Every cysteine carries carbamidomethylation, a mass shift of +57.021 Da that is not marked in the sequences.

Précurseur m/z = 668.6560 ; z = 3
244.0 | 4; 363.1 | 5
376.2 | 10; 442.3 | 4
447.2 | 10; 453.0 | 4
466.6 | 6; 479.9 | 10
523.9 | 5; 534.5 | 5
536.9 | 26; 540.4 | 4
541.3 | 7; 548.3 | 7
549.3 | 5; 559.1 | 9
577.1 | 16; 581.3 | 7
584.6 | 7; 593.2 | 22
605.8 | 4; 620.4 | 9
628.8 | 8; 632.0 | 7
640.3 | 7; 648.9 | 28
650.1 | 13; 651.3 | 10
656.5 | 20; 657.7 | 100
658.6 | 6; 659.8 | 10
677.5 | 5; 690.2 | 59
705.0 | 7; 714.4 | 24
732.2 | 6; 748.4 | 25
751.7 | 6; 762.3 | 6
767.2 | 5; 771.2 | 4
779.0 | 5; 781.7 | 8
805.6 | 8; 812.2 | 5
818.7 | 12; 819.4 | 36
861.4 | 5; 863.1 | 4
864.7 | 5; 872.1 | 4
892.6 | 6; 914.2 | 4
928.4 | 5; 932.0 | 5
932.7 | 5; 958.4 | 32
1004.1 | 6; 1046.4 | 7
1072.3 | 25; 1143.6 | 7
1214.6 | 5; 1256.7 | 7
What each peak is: 376.2: y3 | 447.2: y4 | 548.3: y5 | 748.4: y7 | 861.4: y8 | 958.4: y9 | 479.9: y9++ | 1072.3: y10 | 536.9: y10++ | 593.2: y11++ | 657.7: y12++ | 714.4: y13++ | 363.1: b3 | 577.1: b5 | 690.2: b6 | 819.4: b7 | 1046.4: b9 | 523.9: b9++ | 1143.6: b10 | 1256.7: b11 | 628.8: b11++ | 648.9: y12-H2O++
Candidates, best first:
#1 SDCTLLEINPLAETADNK, 99%
Monoisotopic mass: 2002.9517 Da; Precursor error: -2.8 ppm; Explained intensity: 63%; Organism: Oryza sativa; Residues whose order the peaks leave open: S1-C3, T4-L5, A12-E13, D16-K18

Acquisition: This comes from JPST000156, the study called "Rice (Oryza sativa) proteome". The sample was prepared from Oryza sativa. Tryptic digests of cultured rice cell proteins, optionally fractionated by SCX or IEF; nanoLC-MS/MS on an LTQ Orbitrap hybrid ion trap-orbitrap. Sample conditions: material: undifferentiated cultured cells; extract: tryptic digest; fraction: IEF fraction 1. Proteolysis: trypsin. Measurements were performed with LTQ Orbitrap as the instrument. Low-resolution MS/MS; allow 0.5 m/z on fragment masses.